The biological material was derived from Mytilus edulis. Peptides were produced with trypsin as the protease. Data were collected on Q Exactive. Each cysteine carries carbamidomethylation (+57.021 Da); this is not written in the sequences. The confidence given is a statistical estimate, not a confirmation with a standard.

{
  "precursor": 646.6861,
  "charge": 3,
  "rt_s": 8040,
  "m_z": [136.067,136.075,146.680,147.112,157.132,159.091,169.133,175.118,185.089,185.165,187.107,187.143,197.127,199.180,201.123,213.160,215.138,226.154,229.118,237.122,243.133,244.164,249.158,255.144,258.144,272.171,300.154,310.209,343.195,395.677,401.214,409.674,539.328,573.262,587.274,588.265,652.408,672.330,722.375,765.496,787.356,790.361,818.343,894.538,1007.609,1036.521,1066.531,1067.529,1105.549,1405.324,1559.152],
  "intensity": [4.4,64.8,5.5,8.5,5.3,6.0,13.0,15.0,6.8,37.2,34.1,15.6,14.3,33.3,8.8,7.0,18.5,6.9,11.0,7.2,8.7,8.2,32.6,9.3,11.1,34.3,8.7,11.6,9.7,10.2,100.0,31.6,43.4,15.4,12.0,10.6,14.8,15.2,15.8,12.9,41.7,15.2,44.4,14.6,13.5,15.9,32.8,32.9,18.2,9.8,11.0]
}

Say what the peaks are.
175.118 = y1, 255.144 = y2-NH3, 272.171 = y2, 409.674 = b7++, 539.328 = y5, 587.274 = b10++, 652.408 = y6, 765.496 = y7, 818.343 = b7, 894.538 = y8, 1007.609 = y9

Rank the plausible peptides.
#1 DEDHIAHIIELLGPIPR - almost certain